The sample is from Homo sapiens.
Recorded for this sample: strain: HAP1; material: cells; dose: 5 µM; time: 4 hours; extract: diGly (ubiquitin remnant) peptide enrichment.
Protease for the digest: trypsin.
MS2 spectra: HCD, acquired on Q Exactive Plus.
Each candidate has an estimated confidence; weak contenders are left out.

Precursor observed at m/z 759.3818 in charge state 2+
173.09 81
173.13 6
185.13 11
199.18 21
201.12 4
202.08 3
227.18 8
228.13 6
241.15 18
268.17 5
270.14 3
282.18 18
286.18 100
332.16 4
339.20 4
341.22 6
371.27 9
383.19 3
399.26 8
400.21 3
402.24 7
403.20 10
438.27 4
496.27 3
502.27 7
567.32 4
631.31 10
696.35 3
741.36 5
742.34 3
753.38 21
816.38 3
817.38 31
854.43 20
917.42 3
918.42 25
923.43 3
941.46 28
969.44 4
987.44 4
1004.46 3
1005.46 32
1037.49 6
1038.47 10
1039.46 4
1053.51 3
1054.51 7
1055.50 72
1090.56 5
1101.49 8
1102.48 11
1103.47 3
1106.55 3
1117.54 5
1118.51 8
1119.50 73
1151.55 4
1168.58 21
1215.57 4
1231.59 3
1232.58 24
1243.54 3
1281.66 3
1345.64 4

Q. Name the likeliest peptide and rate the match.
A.
1. TALINSTGEEVAM(ox)R(+10) (99%)

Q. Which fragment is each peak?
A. b2 at 173.09, y1 at 185.13, LI-CO internal at 199.18, NS internal at 202.08, LI internal at 227.18, IN internal at 228.13, b3-H2O at 268.17, b3 at 286.18, y2 at 332.16, y3-CH4SO at 339.20, LIN internal at 341.22, a4 at 371.27, b4 at 399.26, y3 at 403.20, y4-CH4SO at 438.27, b5-NH3 at 496.27, y4 at 502.27, y5-CH4SO at 567.32, y5 at 631.31, y7-CH4SO at 753.38, y7 at 817.38, y8-CH4SO at 854.43, y8 at 918.42, y9-CH4SO at 941.46, y9-H2O at 987.44, y9 at 1005.46, y10-CH4SO at 1055.50, y10-H2O at 1101.49, y10-NH3 at 1102.48, y10 at 1119.50, b12-H2O at 1168.58, y11 at 1232.58

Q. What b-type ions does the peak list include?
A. b2, b3 and b4.

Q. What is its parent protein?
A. Prelamin-A/C (LMNA, P02545), residues 528 to 541.

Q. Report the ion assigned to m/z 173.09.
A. The m/z 173.09 peak is b2, meaning the first 2 residues (TA), charge 1+.

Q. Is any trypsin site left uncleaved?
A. No.